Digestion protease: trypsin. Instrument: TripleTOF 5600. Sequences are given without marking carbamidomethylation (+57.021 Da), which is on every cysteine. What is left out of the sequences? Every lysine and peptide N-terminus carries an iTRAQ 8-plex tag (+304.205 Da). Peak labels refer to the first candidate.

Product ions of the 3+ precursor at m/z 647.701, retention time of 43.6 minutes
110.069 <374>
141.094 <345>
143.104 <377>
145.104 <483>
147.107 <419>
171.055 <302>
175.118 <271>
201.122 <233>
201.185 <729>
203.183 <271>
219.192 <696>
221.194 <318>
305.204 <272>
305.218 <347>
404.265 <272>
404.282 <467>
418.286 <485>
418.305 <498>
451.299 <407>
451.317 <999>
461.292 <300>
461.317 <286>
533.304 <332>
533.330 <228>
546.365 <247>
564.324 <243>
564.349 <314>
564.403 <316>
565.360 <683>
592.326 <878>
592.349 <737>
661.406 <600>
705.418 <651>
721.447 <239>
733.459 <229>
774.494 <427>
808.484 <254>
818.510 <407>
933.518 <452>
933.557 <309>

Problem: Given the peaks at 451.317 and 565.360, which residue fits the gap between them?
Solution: Here the gap is 114.043, a match for asparagine (N) with its residue mass of 114.043.

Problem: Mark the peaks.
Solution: b1 404.282 | y1 451.317 | a3 564.349 | y2 565.360 | b3 592.349 | b4 705.418 | y4 721.447 | y5 808.484 | b5 818.510

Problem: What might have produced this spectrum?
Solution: VGMLLDEASGVNK
Probability: 0.99
Could also be: none found

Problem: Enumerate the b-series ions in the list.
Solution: b1, b3, b4 and b5.

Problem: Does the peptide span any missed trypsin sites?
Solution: Zero.

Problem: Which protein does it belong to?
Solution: Exosome complex component 10 (Exosc10, P56960), residues 124 to 136.

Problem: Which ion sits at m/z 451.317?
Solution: What appears at m/z 451.317 is y1, namely the last residue (K), charge 1+.